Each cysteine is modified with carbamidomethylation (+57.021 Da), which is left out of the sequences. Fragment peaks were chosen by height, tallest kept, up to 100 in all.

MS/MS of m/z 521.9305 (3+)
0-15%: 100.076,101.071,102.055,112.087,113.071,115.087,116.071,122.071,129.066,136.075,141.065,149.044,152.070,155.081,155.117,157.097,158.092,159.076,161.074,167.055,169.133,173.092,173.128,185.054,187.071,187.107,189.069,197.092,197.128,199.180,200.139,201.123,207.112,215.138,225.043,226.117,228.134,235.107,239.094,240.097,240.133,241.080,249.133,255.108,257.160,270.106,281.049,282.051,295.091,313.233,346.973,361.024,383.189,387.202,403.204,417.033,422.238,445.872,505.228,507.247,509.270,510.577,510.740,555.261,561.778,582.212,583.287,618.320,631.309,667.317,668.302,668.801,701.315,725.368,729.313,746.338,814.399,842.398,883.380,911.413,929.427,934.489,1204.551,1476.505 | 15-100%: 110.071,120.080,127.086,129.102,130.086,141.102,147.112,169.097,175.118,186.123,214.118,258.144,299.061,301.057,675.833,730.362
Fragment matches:
ion	m/z
imm Q	101.071
imm R-NH3	112.087
imm F	120.080
y1-H2O	129.102
y1-NH3	130.086
y1	147.112
a2	186.123
b2-NH3	197.092
b2	214.118
y2-H2O	257.160
y2-NH3	258.144
y3	422.238
y4	509.270
y9++	561.778
y10++	618.320
y11-NH3++	667.317
y11++	675.833
y12++	725.368
Best hit: NVDIDRDNISFQK (confident)
Mods: none | Molecular formula: C66H106N20O24 | Calculated monoisotopic mass: 1562.7689 Da | Error: +0.5 ppm | Bonds covered: 7 of 12 | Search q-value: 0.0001 | From protein: BMA-PQN-22 (Bma-pqn-22, A0A4E9ETY6) | Location: 343-355 | Organism: Brugia malayi | Order not shown by the fragments: D5-I9, F11-Q12

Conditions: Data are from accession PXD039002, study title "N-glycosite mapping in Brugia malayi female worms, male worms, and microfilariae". The sample was prepared from Brugia malayi. Proteins were digested with trypsin. Data were collected on Q Exactive.